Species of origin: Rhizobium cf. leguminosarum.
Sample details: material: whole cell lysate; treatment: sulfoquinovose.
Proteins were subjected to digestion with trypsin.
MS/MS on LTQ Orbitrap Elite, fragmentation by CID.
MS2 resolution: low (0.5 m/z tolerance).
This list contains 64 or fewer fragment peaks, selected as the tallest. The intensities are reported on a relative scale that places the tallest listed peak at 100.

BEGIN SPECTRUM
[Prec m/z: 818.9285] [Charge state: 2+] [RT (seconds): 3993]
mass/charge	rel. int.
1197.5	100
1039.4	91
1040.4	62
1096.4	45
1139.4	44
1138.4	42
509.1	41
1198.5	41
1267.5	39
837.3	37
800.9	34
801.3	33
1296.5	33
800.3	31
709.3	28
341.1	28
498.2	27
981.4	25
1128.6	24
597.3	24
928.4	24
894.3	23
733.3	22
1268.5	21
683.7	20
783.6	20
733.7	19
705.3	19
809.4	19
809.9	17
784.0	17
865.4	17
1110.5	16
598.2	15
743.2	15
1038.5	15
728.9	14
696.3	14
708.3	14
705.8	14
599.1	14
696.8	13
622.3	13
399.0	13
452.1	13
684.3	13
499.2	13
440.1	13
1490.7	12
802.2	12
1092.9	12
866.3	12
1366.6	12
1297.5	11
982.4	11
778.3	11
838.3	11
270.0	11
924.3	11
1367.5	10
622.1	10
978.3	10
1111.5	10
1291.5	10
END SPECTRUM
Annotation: 452.1 = y(4); 509.1 = y(5); 622.3 = y(6); 709.3 = y(7); 837.3 = y(8); 894.3 = y(9); 981.4 = y(10); 1096.4 = y(11); 1197.5 = y(12); 1296.5 = y(13); 705.3 = y(14)^2+; 341.1 = b(3); 440.1 = b(4); 743.2 = b(7); 800.3 = b(8); 928.4 = b(9); 1128.6 = b(11); 1490.7 = b(15); 1110.5 = b(11)-H2O; 809.9 = p-H2O^2+; 838.3 = y(8) isotope; 982.4 = y(10) isotope; 1198.5 = y(12) isotope; 1297.5 = y(13) isotope
Rank 1: INLVTDSGQSIGSFAK [near certain]
Modified residues: none; Chemical formula: C71H117N19O25; Precursor error: -2.7 ppm; Bond coverage: 12 of 15; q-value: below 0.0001; Residues the ladder does not order: I1-N2, S13-A15